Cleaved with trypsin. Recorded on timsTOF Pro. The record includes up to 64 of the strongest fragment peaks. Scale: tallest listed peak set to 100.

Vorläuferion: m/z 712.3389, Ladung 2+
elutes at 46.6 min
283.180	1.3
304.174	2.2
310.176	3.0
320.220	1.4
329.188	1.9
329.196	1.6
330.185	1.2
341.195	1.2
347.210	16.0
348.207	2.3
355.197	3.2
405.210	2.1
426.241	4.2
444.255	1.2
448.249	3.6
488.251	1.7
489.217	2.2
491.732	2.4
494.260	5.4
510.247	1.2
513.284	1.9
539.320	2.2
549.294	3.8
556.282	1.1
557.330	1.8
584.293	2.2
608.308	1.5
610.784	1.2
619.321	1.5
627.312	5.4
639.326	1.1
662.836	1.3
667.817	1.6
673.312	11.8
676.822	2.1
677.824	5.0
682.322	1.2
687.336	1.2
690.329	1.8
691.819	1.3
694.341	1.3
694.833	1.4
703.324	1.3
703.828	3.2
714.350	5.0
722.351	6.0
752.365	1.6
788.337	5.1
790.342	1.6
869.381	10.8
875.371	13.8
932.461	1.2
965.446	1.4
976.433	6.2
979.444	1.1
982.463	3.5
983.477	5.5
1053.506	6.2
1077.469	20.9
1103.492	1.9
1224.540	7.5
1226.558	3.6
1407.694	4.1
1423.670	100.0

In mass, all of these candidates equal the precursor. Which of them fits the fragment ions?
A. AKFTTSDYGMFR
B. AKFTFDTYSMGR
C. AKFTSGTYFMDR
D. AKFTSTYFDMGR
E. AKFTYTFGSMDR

A, namely AKFTTSDYGMFR. Totals of matched b and y ions: 11 for A, 6 for B, 6 for C, 7 for D and 6 for E.

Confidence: near certain
Fragment assignments:
329.196,b3-H2O
330.185,b3-NH3
347.210,b3
448.249,b4
510.247,y4
549.294,b5
667.817,y11-H2O²⁺
673.312,y5
676.822,y11²⁺
703.324,precursor-H2O²⁺
703.828,precursor-NH3²⁺
788.337,y6
875.371,y7
976.433,y8
1077.469,y9
1224.540,y10
1423.670,precursor